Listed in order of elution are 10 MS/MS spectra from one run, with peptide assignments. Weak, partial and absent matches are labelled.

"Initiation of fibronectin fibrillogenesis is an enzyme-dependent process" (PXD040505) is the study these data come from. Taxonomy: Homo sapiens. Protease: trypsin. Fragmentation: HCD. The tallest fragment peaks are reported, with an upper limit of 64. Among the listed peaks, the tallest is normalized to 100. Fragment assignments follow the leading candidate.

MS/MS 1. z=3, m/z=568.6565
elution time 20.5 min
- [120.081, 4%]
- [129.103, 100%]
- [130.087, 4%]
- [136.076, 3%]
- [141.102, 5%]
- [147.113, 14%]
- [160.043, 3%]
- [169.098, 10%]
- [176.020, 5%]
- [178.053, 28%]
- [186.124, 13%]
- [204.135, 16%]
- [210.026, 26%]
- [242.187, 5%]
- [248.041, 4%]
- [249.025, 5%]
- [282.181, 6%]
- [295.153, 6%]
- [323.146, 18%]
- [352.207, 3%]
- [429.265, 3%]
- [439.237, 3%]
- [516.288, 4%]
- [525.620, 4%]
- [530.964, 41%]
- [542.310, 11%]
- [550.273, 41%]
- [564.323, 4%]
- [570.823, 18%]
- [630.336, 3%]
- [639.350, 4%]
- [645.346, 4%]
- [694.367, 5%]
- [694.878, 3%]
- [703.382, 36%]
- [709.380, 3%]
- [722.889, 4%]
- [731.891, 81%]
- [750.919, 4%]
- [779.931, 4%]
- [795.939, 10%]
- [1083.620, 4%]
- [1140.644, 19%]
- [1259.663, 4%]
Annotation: no ion series assigned
Sequences that fit: not identified

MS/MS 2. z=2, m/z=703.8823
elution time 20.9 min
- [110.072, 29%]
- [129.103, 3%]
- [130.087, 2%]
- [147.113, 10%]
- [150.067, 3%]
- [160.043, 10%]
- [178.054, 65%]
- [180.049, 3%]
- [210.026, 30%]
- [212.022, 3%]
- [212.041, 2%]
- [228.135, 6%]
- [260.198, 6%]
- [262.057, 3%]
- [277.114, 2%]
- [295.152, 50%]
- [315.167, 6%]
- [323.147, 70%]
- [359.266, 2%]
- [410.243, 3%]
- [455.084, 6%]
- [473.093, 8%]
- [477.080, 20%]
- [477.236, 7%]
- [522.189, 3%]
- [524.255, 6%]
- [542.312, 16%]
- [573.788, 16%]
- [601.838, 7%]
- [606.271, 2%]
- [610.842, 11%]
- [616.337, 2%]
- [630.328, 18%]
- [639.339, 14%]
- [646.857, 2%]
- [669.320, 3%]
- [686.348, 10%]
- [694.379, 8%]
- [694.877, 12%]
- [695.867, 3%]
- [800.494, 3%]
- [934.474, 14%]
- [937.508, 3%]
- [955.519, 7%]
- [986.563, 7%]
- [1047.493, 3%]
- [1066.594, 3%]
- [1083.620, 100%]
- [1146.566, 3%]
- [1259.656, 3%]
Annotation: 147.113 y1+; 260.198 y2+; 359.266 y3+; 800.494 y7+; 986.563 y9+; 1083.620 y10+; 542.312 y10++; 610.842 y11++; 323.147 b4+; 606.271 b7+; 1047.493 b11+; 524.255 b11++; 1146.566 b12+; 573.788 b12++; 1259.656 b13+; 630.328 b13++; 129.103 y1-H2O+; 130.087 y1-NH3+; 1066.594 y10-NH3+; 601.838 y11-H2O++; 295.152 a4+; 694.379 p-H2O++; 694.877 p-NH3++; 110.072 immonium H
Sequences that fit: {"GGAHPGEGRVEVLK picked at isotope +1": 0.99}

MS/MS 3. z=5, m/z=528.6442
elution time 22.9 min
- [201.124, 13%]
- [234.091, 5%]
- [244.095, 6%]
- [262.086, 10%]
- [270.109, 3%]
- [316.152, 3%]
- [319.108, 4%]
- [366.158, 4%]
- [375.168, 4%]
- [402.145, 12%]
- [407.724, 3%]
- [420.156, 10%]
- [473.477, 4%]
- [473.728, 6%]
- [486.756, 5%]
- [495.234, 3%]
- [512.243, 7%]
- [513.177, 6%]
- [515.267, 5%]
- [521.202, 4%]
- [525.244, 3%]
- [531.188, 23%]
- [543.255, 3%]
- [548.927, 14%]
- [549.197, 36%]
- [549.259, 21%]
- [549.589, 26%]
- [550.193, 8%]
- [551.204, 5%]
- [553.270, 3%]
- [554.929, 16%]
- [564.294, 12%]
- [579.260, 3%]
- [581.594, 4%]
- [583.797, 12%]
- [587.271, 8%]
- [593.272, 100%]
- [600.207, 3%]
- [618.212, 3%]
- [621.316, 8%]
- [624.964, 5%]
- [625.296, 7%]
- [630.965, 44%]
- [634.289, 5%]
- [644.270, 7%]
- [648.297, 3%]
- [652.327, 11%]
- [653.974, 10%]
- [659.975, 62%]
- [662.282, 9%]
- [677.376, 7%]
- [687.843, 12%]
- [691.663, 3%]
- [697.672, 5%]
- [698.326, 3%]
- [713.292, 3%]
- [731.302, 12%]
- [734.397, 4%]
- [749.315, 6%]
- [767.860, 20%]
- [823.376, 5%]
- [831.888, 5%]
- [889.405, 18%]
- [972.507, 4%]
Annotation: 564.294 y4+; 677.376 y5+; 407.724 y6++; 972.507 y8+; 486.756 y8++; 583.797 y9++; 652.327 y10++; 687.843 y11++; 767.860 y12++; 512.243 y12+++; 831.888 y13++; 554.929 y13+++; 889.405 y14++; 593.272 y14+++; 630.965 y15+++; 659.975 y16+++; 697.672 y17+++; 262.086 b2+; 319.108 b3+; 420.156 b4+; 549.197 b5+; 662.282 b6+; 749.315 b7+; 823.376 y13-NH3++; 402.145 b4-H2O+; 531.188 b5-H2O+; 644.270 b6-H2O+; 731.302 b7-H2O+; 234.091 a2+; 521.202 a5+; 634.289 a6+; 525.244 p-NH3^5; 201.124 internal LS; 244.095 internal DQ; 316.152 internal SLD; 375.168 internal ITC[Carbamidomethyl]
Sequences that fit: {"C[Carbamidomethyl]TGTELSLDQC[Carbamidomethyl]AHH[Carbamidomethyl]GTHITC[Carbamidomethyl]KR": 0.35, "C[Carbamidomethyl]TGTELSLDQC[Carbamidomethyl]AHHGTH[Carbamidomethyl]ITC[Carbamidomethyl]KR": 0.25, "C[Carbamidomethyl]TGTELSLDQC[Carbamidomethyl]AHHGTHITC[Carbamidomethyl]K[Carbamidomethyl]R": 0.05}

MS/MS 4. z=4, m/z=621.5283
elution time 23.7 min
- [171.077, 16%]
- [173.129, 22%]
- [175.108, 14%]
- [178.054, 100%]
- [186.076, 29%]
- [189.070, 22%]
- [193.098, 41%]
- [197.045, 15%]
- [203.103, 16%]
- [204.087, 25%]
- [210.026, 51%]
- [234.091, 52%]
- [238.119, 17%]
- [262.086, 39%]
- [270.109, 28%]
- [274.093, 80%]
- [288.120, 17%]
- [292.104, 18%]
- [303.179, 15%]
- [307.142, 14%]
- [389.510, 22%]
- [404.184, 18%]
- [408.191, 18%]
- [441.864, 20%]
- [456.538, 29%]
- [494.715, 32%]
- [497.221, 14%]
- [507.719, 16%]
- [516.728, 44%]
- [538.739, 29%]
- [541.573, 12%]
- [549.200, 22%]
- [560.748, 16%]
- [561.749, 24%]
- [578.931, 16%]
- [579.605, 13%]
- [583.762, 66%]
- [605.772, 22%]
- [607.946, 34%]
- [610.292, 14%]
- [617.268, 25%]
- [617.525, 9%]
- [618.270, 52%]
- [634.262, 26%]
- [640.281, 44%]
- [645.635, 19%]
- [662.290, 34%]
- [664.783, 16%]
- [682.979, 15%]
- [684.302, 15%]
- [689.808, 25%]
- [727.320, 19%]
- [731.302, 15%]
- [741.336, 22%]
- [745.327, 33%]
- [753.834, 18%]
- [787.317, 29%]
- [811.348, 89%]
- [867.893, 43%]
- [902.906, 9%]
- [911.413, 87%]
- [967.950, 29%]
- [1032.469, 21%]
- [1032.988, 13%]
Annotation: 307.142 y2+; 408.191 y3+; 689.808 y11++; 753.834 y12++; 811.348 y13++; 867.893 y14++; 578.931 y14+++; 911.413 y15++; 607.946 y15+++; 967.950 y16++; 645.635 y16+++; 1032.469 y17++; 741.336 y19+++; 262.086 b2+; 549.200 b5+; 662.290 b6+; 745.327 y12-NH3++; 902.906 y15-NH3++; 731.302 b7-H2O+; 234.091 a2+; 617.268 p-NH3++++; 270.109 internal GTE-H2O; 288.120 internal GTE; 617.525 p-NH3++++ 13C
Sequences that fit: {"C[Carbamidomethyl]TGTELSLDQC[Carbamidomethyl]AHHGTH[Carbamidomethyl]ITC[Carbamidomethyl]K": 0.25, "C[Carbamidomethyl]TGTELSLDQC[Carbamidomethyl]AH[Carbamidomethyl]HGTHITC[Carbamidomethyl]K": 0.25, "C[Carbamidomethyl]TGTELSLDQC[Carbamidomethyl]AHH[Carbamidomethyl]GTHITC[Carbamidomethyl]K": 0.25}

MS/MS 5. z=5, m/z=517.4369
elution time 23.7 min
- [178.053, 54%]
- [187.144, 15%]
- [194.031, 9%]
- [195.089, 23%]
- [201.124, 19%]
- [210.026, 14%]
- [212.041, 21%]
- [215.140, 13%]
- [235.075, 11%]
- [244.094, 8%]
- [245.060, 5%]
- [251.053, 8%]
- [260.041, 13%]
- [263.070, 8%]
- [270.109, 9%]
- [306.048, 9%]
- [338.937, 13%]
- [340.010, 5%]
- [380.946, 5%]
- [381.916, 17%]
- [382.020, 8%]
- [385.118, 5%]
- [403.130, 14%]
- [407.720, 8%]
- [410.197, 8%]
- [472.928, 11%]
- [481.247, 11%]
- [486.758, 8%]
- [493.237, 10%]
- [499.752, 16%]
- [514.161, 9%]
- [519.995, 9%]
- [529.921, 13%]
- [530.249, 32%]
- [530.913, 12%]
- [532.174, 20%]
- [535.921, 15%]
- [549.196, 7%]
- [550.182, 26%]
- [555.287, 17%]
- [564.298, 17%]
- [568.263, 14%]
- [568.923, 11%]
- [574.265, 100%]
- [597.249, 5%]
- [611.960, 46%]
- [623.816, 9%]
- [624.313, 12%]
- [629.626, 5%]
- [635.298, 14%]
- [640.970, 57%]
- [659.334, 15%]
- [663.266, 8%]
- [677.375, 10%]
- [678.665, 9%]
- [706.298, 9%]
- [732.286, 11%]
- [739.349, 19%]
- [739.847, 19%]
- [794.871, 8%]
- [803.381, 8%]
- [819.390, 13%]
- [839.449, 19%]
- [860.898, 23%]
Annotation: 564.298 y4+; 677.375 y5+; 407.720 y6++; 486.758 y8++; 555.287 y9++; 623.816 y10++; 659.334 y11++; 739.349 y12++; 493.237 y12+++; 803.381 y13++; 535.921 y13+++; 860.898 y14++; 574.265 y14+++; 611.960 y15+++; 640.970 y16+++; 678.665 y17+++; 549.196 b5+; 794.871 y13-NH3++; 624.313 y10++ 13C; 739.847 y12++ 13C
Sequences that fit: {"C[Carbamidomethyl]TGTELSLDQC[Carbamidomethyl]AHHGTHITC[Carbamidomethyl]KR picked at isotope +1": 0.90}

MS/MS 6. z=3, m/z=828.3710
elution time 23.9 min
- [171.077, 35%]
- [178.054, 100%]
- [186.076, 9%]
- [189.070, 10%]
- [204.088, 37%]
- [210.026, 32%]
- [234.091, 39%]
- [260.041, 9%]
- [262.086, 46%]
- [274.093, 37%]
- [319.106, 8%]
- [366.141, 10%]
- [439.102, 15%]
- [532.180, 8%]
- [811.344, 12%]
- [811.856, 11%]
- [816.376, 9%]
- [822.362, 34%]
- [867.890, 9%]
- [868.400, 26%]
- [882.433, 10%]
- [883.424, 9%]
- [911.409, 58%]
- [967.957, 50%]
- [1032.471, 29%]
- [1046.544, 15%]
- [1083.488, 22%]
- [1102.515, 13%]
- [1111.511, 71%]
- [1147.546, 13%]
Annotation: 1147.546 y9+; 811.344 y13++; 867.890 y14++; 911.409 y15++; 967.957 y16++; 1032.471 y17++; 1111.511 y19++; 262.086 b2+; 319.106 b3+; 1102.515 y19-H2O++; 234.091 a2+; 822.362 p-H2O+++
Sequences that fit: {"C[Carbamidomethyl]TGTELSLDQC[Carbamidomethyl]AHHGTH[Carbamidomethyl]ITC[Carbamidomethyl]K": 0.10, "C[Carbamidomethyl]TGTELSLDQC[Carbamidomethyl]AH[Carbamidomethyl]HGTHITC[Carbamidomethyl]K": 0.10, "C[Carbamidomethyl]TGTELSLDQC[Carbamidomethyl]AHH[Carbamidomethyl]GTHITC[Carbamidomethyl]K": 0.10}

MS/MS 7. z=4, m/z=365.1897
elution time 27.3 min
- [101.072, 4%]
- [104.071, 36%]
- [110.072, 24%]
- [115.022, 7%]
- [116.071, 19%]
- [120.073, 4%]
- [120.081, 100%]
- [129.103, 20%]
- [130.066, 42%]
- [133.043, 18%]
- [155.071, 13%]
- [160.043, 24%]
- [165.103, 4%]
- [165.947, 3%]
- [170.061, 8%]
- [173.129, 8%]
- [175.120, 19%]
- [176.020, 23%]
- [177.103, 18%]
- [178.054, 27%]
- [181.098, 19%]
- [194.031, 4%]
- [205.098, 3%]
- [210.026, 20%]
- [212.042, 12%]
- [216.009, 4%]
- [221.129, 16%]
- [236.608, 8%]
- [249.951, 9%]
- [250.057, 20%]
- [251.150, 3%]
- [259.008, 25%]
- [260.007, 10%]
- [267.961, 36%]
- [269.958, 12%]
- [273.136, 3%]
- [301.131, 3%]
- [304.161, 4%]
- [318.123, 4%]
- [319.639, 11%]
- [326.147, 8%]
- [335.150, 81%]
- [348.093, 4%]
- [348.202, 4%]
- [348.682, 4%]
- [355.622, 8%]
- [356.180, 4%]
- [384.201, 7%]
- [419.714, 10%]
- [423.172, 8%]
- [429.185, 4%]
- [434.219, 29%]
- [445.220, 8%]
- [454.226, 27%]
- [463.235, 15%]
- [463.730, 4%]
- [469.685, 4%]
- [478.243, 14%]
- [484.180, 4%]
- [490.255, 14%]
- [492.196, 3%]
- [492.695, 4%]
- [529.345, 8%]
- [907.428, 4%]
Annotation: 175.120 y1+; 335.150 y2+; 434.219 y3+; 348.682 b5++; 384.201 b6++; 419.714 b7++; 463.235 b8++; 318.123 y2-NH3+; 429.185 b3-NH3+; 907.428 b8-H2O+; 454.226 b8-H2O++; 110.072 immonium H; 133.043 immonium C(cam)
Sequences that fit: {"KW[Oxidation]DLHAASVVC[Carbamidomethyl]R": 0.70}

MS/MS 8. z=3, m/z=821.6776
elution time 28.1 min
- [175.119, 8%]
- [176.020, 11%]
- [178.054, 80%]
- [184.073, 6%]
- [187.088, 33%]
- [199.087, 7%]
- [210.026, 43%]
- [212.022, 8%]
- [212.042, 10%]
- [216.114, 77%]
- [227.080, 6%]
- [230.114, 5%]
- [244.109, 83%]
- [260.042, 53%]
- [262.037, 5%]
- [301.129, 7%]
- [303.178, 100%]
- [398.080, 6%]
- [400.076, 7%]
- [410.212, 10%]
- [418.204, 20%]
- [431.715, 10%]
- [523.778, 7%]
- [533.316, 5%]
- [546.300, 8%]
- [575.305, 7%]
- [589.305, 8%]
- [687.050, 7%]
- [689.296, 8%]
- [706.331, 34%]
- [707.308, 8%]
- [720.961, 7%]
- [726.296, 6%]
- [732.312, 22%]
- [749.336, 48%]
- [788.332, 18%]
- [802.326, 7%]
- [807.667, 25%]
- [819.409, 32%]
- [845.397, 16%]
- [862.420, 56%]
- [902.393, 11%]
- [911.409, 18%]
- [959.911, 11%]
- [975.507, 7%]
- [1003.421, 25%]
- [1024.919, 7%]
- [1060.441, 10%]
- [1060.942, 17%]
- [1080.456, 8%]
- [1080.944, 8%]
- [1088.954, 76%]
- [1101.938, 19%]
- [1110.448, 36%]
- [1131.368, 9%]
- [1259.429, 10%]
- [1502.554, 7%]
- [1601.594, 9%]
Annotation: no ion series assigned
Sequences that fit: not identified

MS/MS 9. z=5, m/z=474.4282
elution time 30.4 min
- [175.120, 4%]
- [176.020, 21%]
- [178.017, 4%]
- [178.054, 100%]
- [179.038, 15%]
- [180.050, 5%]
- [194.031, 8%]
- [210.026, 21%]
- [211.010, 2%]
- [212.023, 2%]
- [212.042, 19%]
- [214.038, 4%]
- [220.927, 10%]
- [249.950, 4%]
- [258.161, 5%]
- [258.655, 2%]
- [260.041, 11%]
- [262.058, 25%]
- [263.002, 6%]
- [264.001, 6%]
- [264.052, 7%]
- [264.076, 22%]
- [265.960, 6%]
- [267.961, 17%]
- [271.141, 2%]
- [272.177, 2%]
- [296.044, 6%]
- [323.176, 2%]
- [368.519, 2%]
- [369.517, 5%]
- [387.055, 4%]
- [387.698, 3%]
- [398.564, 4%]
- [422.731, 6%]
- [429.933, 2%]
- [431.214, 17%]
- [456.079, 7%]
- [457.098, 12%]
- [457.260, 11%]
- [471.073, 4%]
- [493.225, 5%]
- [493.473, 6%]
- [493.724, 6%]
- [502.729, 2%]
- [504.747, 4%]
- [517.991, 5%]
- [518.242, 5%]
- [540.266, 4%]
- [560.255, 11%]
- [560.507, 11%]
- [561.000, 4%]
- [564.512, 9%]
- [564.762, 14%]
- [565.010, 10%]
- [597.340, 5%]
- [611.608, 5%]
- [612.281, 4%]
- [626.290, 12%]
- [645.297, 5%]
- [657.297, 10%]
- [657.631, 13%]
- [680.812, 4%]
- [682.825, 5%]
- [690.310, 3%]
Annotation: 175.120 y1+; 258.655 y4++; 323.176 y5++; 387.698 y6++; 431.214 y7++; 504.747 y8++; 540.266 y9++; 626.290 y11++; 502.729 b7++; 645.297 b10++; 680.812 b11++; 493.724 b7-H2O++
Sequences that fit: {"[Carbamidomethyl]-IWVHNC[Carbamidomethyl]HIGDAFSEEANRR": 0.35, "IWVHNC[Carbamidomethyl]H[Carbamidomethyl]IGDAFSEEANRR": 0.20, "IWVH[Carbamidomethyl]NC[Carbamidomethyl]HIGDAFSEEANRR": 0.20}

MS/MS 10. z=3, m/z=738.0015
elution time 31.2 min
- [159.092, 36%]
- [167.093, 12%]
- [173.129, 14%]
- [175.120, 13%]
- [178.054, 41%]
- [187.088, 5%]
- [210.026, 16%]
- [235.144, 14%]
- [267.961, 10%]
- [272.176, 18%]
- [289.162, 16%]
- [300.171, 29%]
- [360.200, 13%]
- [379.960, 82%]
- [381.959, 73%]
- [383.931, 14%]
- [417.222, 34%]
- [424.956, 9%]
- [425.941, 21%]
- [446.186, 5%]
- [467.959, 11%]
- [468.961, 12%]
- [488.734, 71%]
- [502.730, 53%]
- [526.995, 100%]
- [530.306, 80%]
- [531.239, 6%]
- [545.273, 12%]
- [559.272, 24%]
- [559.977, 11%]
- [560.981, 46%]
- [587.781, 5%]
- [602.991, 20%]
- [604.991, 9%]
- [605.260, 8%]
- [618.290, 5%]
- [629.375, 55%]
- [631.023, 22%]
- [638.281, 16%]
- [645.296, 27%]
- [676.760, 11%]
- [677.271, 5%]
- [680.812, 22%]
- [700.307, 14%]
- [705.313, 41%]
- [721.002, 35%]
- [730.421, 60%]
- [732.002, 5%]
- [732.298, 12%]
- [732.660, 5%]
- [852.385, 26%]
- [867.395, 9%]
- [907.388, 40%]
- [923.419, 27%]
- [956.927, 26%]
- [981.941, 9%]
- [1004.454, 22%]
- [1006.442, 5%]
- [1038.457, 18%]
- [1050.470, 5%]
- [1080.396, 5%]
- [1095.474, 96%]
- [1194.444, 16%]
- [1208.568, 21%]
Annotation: 175.120 y1+; 289.162 y2+; 360.200 y3+; 618.290 y5+; 705.313 y6+; 852.385 y7+; 923.419 y8+; 1038.457 y9+; 1095.474 y10+; 1208.568 y11+; 907.388 y15++; 605.260 y15+++; 956.927 y16++; 638.281 y16+++; 700.307 y17+++; 300.171 b2+; 867.395 b6+; 1004.454 b7+; 502.730 b7++; 559.272 b8++; 587.781 b9++; 645.296 b10++; 680.812 b11++; 272.176 a2+; 732.002 p-H2O+++; 159.092 immonium W
Sequences that fit: {"IWVH[Carbamidomethyl]NC[Carbamidomethyl]HIGDAFSEEANR": 0.60, "IWVHNC[Carbamidomethyl]H[Carbamidomethyl]IGDAFSEEANR": 0.10}